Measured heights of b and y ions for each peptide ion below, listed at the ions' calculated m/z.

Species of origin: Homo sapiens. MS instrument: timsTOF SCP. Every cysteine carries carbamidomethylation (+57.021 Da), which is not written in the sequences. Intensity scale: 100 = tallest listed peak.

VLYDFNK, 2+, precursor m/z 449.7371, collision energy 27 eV
261.156 = 97 (y2+)
408.224 = 71 (y3+)
523.251 = 50 (y4+)
686.314 = 100 (y5+)
752.361 = 44 (b6+)
799.398 = 52 (y6+)

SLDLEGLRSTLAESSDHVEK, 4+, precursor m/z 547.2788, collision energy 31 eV
316.150 = 61 (b3+)
401.190 = 100 (y7++)
536.785 = 90 (b10++)
627.310 = 69 (y5+)
714.342 = 73 (y6+)
801.374 = 72 (y7+)
814.916 = 32 (y15++)
879.437 = 55 (y16++)
930.416 = 67 (y8+)

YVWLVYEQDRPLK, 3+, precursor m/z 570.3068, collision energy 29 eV
257.179 = 11 (y4++)
263.139 = 11 (b2+)
357.250 = 12 (y3+)
378.722 = 24 (y6++)
443.243 = 12 (y7++)
449.218 = 16 (b3+)
513.351 = 29 (y4+)
524.775 = 34 (y8++)
562.302 = 19 (b4+)
574.309 = 80 (y9++)
628.378 = 8 (y5+)
630.851 = 56 (y10++)
661.371 = 3 (b5+)
723.891 = 100 (y11++)
756.436 = 19 (y6+)
773.425 = 19 (y12++)
885.479 = 23 (y7+)
1048.542 = 10 (y8+)
1147.611 = 13 (y9+)
1260.695 = 3 (y10+)

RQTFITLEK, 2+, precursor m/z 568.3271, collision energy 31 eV
276.155 = 51 (y2+)
285.167 = 30 (b2+)
386.215 = 69 (b3+)
389.239 = 66 (y3+)
490.287 = 61 (y4+)
533.283 = 100 (b4+)
603.371 = 30 (y5+)
646.367 = 68 (b5+)
747.415 = 41 (b6+)
750.440 = 58 (y6+)
860.499 = 78 (b7+)
979.546 = 43 (y8+)
989.541 = 41 (b8+)

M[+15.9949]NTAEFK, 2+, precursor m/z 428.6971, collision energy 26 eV
262.086 = 76 (b2+)
294.181 = 96 (y2+)
423.224 = 83 (y3+)
434.170 = 64 (b4+)
494.261 = 81 (y4+)
563.213 = 74 (b5+)
595.309 = 100 (y5+)

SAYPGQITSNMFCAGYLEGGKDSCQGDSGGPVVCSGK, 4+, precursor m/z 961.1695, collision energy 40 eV
550.265 = 71 (y5+)
604.273 = 100 (b6+)
717.357 = 52 (b7+)
746.387 = 61 (y7+)
860.429 = 83 (y9+)
897.891 = 66 (y18++)
1174.520 = 43 (b22++)